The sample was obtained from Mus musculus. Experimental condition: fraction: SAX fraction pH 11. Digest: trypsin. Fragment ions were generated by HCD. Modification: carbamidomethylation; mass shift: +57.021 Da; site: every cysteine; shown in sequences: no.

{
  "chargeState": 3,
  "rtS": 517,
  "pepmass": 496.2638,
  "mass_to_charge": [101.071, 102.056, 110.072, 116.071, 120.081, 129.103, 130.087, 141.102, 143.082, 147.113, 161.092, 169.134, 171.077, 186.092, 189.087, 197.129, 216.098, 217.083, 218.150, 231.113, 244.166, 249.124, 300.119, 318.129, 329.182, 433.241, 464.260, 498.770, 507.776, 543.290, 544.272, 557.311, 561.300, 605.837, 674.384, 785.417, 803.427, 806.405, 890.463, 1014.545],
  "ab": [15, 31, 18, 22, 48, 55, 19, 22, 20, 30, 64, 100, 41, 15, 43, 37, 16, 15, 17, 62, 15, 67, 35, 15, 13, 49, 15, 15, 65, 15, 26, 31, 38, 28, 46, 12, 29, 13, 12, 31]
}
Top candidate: EFPVSSGSQHRKK (0.90)
Modified residues: none; Monoisotopic mass: 1485.7688 Da; Intensity explained: 37%; Cleavages seen: 5 of 12; Taxon: Mus musculus
Matched peaks: 249.124 a2, 507.776 y9^2, 129.103 y1-H2O, 120.081 F immonium, 102.056 a1, 557.311 y10^2, 1014.545 y9, 147.113 y1, 605.837 y11^2, 130.087 y1-NH3, 110.072 H immonium, 498.770 y9-H2O^2, 464.260 y8^2, 101.071 Q immonium